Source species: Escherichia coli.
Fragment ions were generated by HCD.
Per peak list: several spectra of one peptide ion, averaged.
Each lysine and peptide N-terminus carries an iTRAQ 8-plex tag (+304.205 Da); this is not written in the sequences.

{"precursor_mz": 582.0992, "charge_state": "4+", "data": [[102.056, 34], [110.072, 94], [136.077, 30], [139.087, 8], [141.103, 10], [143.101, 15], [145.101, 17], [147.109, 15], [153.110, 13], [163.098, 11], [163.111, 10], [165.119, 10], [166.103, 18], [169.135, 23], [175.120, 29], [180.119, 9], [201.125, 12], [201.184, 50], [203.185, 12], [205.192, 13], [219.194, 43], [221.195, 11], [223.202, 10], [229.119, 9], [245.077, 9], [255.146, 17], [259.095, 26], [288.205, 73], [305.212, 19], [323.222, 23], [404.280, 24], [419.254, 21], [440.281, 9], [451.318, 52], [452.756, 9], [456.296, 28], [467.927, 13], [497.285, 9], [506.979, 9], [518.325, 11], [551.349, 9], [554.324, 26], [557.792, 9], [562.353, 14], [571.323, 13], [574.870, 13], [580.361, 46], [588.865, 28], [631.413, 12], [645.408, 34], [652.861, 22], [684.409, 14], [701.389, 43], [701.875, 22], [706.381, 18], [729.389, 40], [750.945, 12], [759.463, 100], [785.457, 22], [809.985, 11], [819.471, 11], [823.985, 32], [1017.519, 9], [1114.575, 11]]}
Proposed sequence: RRPYSVILLDEVEK
Estimated probability: 90%
Alternative assignments: none close
PTMs: only the fixed ones | Source protein: Chaperone protein ClpB (clpB, P63284) | Taxon: Escherichia coli | Stretches of unproven order: R1-I7, L9-D10
Marked peaks: 102.06 = immonium E, 136.08 = immonium Y, 305.21 = whole tag, 451.32 = y1+, 562.35 = y2-H2O+, 580.36 = y2+, 588.87 = b7++, 645.41 = b8++, 750.95 = b10-NH3++, 759.46 = b10++, 823.99 = b11++